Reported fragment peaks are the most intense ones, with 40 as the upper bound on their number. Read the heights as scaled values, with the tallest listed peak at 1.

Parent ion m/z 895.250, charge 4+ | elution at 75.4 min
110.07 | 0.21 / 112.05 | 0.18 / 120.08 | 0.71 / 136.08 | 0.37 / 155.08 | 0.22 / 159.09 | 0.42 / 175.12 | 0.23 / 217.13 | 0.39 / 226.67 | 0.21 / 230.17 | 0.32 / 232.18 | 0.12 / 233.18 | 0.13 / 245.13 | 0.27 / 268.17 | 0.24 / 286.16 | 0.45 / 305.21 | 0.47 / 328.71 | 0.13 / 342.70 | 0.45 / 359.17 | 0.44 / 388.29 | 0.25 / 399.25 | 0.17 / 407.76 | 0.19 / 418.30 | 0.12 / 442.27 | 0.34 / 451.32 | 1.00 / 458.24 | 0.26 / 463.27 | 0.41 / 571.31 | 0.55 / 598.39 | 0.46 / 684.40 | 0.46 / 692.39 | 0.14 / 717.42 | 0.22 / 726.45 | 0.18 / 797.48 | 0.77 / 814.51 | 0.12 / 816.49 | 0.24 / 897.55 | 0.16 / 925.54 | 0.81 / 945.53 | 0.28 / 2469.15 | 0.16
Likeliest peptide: (tmtpro)-HELLQPFNVLYEK(tmtpro)EGEFVAQFK(tmtpro), 90%
Mods: a TMTpro tag on the N-terminus, a TMTpro tag on K13 and a TMTpro tag on K22
Monoisotopic mass: 3576.9802 Da
Backbone bonds with an ion: 8 of 21
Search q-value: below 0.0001
Source protein: Proliferation-associated protein 2G4 (PA2G4, Q9UQ80)
Observed mass: 3576.971 Da
Peak annotations: 110.07 = imm(H); 120.08 = imm(F); 136.08 = imm(Y); 217.13 = internal PF-28; 245.13 = internal PF; 286.16 = b2^2; 305.21 = cleaved tag; 342.70 = b3^2; 359.17 = internal PFN; 399.25 = b4^2; 442.27 = b1; 451.32 = y1; 458.24 = internal PFNV; 463.27 = b5^2; 571.31 = b2; 598.39 = y2; 684.40 = b3; 726.45 = y3; 797.48 = b4; 897.55 = a5; 925.54 = b5

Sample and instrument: Derived from Homo sapiens. Conditions of this sample: strain: LNCaP; material: nuclear lysate. The protein sample was treated with trypsin for digestion. Instrument = Orbitrap Exploris 480; fragmentation = HCD.